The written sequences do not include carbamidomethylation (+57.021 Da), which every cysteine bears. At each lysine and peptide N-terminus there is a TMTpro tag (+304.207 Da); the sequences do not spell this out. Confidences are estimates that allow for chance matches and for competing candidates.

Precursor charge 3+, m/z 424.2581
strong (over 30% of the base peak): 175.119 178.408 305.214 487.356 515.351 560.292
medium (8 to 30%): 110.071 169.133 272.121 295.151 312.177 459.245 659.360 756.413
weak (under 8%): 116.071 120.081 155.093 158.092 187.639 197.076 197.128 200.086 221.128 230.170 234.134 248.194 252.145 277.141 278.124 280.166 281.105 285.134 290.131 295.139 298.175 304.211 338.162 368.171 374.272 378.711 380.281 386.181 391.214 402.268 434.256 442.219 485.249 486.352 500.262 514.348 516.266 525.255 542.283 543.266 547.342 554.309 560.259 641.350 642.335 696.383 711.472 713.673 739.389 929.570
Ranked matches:
* PLPVTFHR	99%
Calculated mass: 1269.7518 Da
Matched intensity: 78%
Backbone bonds with an ion: 7 of 7
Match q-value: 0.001
Protein's organism: Homo sapiens
Stretches of unproven order: none
Fragment annotation:
b2 515.351
whole tag 305.214
y4 560.292
a2 487.356
y1 175.119
y5 659.360
y6 756.413
internal-PV-CO 169.133
y2-NH3 295.151
y3 459.245
H immonium 110.071
y2 312.177
internal-FH 285.134
y1-NH3 158.092
y4-NH3 543.266
internal-TFH 386.181
y3-NH3 442.219
F immonium 120.081
y6-NH3 739.389
y5-H2O 641.350
internal-PVT 298.175
internal-PV 197.128
a1 374.272
y4-H2O 542.283
y6²⁺ 378.711
b1 402.268
internal-TFH-H2O 368.171
internal-PVT-H2O 280.166
internal-VTFH 485.249
b4 711.472
y5-NH3 642.335

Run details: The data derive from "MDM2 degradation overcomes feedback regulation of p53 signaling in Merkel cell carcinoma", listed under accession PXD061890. Species: Homo sapiens. Enzyme: trypsin. Which instrument and fragmentation? Orbitrap Fusion Lumos and HCD.